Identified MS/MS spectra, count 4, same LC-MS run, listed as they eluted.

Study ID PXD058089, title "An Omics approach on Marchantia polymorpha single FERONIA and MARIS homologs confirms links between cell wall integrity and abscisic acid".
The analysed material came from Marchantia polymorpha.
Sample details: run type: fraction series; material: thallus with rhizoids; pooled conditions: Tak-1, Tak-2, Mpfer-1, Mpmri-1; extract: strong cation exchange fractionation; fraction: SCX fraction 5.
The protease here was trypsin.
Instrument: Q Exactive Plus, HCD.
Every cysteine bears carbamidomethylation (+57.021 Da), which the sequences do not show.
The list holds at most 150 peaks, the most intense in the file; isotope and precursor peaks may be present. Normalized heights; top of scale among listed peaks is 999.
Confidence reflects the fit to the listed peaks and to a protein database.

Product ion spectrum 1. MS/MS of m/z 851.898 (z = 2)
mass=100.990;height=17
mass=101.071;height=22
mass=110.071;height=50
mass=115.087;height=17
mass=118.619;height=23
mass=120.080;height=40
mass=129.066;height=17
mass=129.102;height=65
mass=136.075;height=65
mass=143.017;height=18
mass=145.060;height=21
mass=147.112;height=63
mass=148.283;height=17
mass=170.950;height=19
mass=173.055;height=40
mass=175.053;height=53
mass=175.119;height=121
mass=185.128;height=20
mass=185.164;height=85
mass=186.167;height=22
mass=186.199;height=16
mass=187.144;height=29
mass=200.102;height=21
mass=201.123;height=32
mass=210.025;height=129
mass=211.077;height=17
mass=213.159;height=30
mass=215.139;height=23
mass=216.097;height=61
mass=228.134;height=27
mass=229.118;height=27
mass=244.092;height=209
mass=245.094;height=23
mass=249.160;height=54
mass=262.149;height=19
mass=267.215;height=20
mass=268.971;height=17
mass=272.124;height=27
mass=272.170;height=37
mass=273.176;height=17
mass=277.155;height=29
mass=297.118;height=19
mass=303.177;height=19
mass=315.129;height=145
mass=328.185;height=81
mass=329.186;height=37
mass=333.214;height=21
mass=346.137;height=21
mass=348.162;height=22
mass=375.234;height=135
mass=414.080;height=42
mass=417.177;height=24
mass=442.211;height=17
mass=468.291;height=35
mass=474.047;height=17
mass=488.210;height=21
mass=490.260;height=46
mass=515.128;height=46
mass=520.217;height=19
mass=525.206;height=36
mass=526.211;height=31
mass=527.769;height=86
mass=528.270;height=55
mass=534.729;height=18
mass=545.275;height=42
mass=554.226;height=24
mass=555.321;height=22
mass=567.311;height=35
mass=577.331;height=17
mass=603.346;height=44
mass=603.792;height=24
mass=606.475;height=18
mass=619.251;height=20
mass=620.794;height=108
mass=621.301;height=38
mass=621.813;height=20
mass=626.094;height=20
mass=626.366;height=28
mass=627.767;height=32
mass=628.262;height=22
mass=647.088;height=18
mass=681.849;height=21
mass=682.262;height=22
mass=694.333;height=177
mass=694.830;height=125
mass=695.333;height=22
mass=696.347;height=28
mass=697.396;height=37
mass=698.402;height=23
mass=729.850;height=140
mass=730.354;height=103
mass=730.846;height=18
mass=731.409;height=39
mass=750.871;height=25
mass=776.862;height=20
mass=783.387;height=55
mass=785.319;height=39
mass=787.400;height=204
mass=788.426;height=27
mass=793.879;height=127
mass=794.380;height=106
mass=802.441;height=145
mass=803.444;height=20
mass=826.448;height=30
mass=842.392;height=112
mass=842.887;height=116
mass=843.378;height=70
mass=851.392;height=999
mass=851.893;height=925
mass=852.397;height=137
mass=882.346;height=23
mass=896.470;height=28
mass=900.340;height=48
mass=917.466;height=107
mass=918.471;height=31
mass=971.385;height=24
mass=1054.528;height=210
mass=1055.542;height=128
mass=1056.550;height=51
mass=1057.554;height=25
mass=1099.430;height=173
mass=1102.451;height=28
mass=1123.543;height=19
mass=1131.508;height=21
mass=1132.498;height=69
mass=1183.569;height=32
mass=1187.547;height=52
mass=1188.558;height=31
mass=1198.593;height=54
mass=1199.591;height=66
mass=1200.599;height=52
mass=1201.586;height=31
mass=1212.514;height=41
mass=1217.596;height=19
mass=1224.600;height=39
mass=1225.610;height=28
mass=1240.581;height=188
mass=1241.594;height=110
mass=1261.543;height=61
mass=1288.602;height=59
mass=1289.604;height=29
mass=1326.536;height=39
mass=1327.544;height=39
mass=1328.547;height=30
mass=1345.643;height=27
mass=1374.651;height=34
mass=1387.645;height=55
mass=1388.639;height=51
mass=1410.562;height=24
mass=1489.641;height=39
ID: DGAAFGEHDAQLDLSR isolated at M+1, 0.99
Peaks accounted for: 175.119 = y1, 262.149 = y2, 375.234 = y3, 490.260 = y4, 603.346 = y5, 731.409 = y6, 802.441 = y7, 917.466 = y8, 1054.528 = y9, 527.769 = y9^2, 1183.569 = y10, 1240.581 = y11, 620.794 = y11^2, 1387.645 = y12, 694.333 = y12^2, 729.850 = y13^2, 793.879 = y15^2, 173.055 = b2, 244.092 = b3, 315.129 = b4, 785.319 = b8, 900.340 = b9, 971.385 = b10, 1099.430 = b11, 1212.514 = b12, 297.118 = b4-H2O, 882.346 = b9-H2O, 145.060 = a2, 216.097 = a3, 842.392 = precursor-H2O^2, 851.392 = precursor^2, 129.066 = int. GA, 200.102 = int. AQ, 201.123 = int. LS, 229.118 = int. LD, 101.071 = imm Q, 110.071 = imm H, 120.080 = imm F, 245.094 = b3 iso1, 528.270 = y9^2 iso1, 621.301 = y11^2 iso1, 694.830 = y12^2 iso1, 695.333 = y12^2 iso2, 730.354 = y13^2 iso1, 794.380 = y15^2 iso1, 803.444 = y7 iso1, 842.887 = precursor-H2O^2 iso1, 851.893 = precursor^2 iso1, 852.397 = precursor^2 iso2, 918.471 = y8 iso1, 1241.594 = y11 iso1, 1388.639 = y12 iso1

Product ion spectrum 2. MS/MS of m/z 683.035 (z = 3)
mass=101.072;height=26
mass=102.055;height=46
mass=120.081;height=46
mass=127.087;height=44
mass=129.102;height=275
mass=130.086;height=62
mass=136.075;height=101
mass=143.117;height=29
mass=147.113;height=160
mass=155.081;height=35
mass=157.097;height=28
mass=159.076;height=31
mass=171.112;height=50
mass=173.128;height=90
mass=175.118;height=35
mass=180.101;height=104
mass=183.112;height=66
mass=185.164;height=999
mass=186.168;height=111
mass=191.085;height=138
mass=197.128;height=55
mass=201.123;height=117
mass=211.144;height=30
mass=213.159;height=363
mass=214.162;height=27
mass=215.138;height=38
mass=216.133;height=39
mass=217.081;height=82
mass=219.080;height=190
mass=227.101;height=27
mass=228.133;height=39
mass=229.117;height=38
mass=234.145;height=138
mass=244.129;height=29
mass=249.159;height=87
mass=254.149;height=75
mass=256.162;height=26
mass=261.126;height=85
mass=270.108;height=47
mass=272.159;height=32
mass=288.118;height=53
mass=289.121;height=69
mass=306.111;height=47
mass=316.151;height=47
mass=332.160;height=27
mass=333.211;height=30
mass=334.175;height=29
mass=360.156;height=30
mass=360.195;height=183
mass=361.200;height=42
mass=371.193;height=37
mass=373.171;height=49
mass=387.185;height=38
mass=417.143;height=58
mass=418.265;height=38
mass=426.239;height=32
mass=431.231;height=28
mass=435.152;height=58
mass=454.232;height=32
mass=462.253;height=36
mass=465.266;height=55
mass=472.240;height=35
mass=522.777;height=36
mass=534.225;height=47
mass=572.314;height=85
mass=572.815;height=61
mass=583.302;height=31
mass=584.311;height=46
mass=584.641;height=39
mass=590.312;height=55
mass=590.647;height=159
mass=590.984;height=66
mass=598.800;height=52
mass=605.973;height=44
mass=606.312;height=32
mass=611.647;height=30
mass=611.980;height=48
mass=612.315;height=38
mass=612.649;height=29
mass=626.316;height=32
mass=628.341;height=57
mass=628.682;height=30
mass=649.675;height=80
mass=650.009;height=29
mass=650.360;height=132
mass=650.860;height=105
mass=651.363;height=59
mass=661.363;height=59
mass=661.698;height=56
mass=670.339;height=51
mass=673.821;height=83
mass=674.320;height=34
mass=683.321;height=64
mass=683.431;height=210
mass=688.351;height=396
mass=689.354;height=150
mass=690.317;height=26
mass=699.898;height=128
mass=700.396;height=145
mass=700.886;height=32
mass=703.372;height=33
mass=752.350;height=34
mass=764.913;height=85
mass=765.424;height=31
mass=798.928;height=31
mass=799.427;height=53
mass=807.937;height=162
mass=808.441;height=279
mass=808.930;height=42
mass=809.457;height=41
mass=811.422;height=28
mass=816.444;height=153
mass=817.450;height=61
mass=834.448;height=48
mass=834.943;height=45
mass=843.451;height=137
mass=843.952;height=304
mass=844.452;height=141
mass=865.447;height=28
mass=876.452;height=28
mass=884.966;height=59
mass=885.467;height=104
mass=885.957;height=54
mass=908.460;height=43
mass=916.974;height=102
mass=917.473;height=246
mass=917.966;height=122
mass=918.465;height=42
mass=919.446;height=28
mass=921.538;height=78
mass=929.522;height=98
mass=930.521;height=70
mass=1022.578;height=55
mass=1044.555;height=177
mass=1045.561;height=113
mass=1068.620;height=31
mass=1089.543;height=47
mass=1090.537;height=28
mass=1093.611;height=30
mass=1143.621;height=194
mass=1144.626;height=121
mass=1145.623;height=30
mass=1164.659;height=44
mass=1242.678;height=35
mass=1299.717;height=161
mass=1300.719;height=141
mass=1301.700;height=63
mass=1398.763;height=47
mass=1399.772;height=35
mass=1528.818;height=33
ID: VIM[+15.9949]ASEVGVVDIKPEEVSK isolated at M+2, 0.99
Peaks accounted for: 147.113 = y1, 234.145 = y2, 333.211 = y3, 462.253 = y4, 688.351 = y6, 816.444 = y7, 929.522 = y8, 465.266 = y8^2, 1044.555 = y9, 522.777 = y9^2, 1143.621 = y10, 572.314 = y10^2, 1242.678 = y11, 1299.717 = y12, 650.360 = y12^2, 1398.763 = y13, 699.898 = y13^2, 807.937 = y15^2, 843.451 = y16^2, 916.974 = y17^2, 611.647 = y17^3, 213.159 = b2, 360.195 = b3, 431.231 = b4, 129.102 = y1-H2O, 130.086 = y1-NH3, 216.133 = y2-H2O, 670.339 = y6-H2O, 799.427 = y7-NH3, 798.928 = y15-H2O^2, 834.448 = y16-H2O^2, 884.966 = y17-CH4SO^2, 908.460 = y17-NH3^2, 185.164 = a2, 157.097 = int. VG, 159.076 = int. AS, 191.085 = int. M[+15.9949]A-CO, 201.123 = int. EV-CO, 217.081 = int. SE, 219.080 = int. M[+15.9949]A, 227.101 = int. PE, 229.117 = int. EV, 261.126 = int. IM[+15.9949], 270.108 = int. ASE-H2O, 288.118 = int. ASE, 306.111 = int. M[+15.9949]AS, 316.151 = int. SEV, 371.193 = int. GVVD, 373.171 = int. SEVG, 387.185 = int. ASEV, 435.152 = int. M[+15.9949]ASE, 102.055 = imm E, 186.168 = a2 iso1, 214.162 = b2 iso1, 361.200 = b3 iso1, 572.815 = y10^2 iso1, 611.980 = y17^3 iso1, 612.315 = y17^3 iso2, 612.649 = y17^3 iso3, 650.860 = y12^2 iso1, 651.363 = y12^2 iso2, 689.354 = y6 iso1, 700.396 = y13^2 iso1, 808.441 = y15^2 iso1, 817.450 = y7 iso1, 834.943 = y16-H2O^2 iso1, 843.952 = y16^2 iso1, 844.452 = y16^2 iso2, 885.467 = y17-CH4SO^2 iso1, 917.473 = y17^2 iso1, 917.966 = y17^2 iso2, 918.465 = y17^2 iso3, 930.521 = y8 iso1, 1045.561 = y9 iso1, 1144.626 = y10 iso1, 1145.623 = y10 iso2, 1300.719 = y12 iso1, 1399.772 = y13 iso1

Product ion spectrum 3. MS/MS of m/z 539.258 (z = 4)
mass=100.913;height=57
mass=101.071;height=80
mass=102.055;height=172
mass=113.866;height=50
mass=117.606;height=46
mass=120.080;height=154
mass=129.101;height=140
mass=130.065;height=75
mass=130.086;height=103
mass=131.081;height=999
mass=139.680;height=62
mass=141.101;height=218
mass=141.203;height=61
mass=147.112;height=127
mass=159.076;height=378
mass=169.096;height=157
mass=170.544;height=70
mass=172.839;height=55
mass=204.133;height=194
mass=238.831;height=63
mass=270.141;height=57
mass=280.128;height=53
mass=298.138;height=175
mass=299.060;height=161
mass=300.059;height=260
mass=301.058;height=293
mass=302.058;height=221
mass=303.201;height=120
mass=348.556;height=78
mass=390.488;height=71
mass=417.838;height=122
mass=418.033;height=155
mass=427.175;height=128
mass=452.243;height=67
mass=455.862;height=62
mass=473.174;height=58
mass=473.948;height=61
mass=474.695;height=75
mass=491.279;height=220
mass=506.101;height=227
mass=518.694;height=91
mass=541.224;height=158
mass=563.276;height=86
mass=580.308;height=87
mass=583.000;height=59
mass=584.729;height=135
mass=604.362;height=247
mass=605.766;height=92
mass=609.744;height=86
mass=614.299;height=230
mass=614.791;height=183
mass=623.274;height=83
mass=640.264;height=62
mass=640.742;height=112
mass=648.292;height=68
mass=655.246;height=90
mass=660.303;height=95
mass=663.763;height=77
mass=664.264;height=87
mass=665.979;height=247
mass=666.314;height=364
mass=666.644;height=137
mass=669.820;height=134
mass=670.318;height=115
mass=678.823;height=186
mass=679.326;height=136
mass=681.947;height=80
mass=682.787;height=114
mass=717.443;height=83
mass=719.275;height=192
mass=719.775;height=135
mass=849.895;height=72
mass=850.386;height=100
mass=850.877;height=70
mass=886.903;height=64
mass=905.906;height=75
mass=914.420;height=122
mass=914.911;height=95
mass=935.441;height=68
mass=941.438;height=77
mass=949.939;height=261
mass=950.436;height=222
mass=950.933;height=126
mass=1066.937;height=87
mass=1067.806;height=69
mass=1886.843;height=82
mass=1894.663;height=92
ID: SAPAEENVEALCQLLSTVGK + a calcium ion in place of two protons (+37.947 Da) (site open), 0.90
Peaks accounted for: 147.112 = y1, 204.133 = y2, 303.201 = y3, 491.279 = y5, 604.362 = y6, 717.443 = y7, 678.823 = y12^2, 849.895 = y15^2, 914.420 = y16^2, 949.939 = y17^2, 159.076 = b2, 129.101 = y1-H2O, 130.086 = y1-NH3, 669.820 = y12-H2O^2, 905.906 = y16-NH3^2, 131.081 = a2, 280.128 = int. PAE-H2O, 298.138 = int. PAE, 541.224 = int. PAEEN, 101.071 = imm Q, 102.055 = imm E, 670.318 = y12-H2O^2 iso1, 679.326 = y12^2 iso1, 950.436 = y17^2 iso1, 950.933 = y17^2 iso2

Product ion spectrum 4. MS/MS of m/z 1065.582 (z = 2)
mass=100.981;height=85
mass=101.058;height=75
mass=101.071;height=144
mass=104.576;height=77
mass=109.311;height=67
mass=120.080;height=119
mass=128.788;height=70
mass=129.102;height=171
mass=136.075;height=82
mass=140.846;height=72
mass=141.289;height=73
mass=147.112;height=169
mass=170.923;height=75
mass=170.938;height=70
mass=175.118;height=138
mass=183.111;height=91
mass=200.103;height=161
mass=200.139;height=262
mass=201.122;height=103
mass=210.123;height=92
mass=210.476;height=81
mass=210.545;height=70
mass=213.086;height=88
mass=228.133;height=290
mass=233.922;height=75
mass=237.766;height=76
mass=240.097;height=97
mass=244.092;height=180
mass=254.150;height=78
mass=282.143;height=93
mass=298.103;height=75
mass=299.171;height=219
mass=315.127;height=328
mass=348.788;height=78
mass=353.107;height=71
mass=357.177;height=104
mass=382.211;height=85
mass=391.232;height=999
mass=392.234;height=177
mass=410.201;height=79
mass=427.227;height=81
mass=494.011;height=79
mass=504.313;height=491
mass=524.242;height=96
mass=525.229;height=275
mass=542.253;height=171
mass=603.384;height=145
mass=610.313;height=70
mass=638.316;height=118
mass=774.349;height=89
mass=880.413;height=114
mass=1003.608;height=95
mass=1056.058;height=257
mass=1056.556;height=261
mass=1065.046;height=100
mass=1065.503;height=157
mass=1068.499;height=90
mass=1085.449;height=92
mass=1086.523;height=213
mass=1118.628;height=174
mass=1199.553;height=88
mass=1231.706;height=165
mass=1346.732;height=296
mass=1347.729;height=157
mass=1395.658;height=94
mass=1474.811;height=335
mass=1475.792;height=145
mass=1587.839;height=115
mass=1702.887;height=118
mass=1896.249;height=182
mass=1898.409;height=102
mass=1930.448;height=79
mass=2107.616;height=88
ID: QVAQDIQDLDSSLLVLPFK isolated at M+1, 0.99
Peaks accounted for: 147.112 = y1, 391.232 = y3, 504.313 = y4, 603.384 = y5, 1003.608 = y9, 1118.628 = y10, 1231.706 = y11, 1346.732 = y12, 1474.811 = y13, 1702.887 = y15, 228.133 = b2, 299.171 = b3, 427.227 = b4, 542.253 = b5, 129.102 = y1-H2O, 210.123 = b2-H2O, 282.143 = b3-NH3, 410.201 = b4-NH3, 524.242 = b5-H2O, 525.229 = b5-NH3, 638.316 = b6-NH3, 880.413 = b8-H2O, 1395.658 = b13-H2O, 101.071 = a1, 200.139 = a2, 1056.058 = precursor-H2O^2, 183.111 = int. SL-H2O, 200.103 = int. AQ, 201.122 = int. SL, 244.092 = int. QD, 315.127 = int. AQD, 357.177 = int. QDI, 120.080 = imm F, 392.234 = y3 iso1, 1056.556 = precursor-H2O^2 iso1, 1347.729 = y12 iso1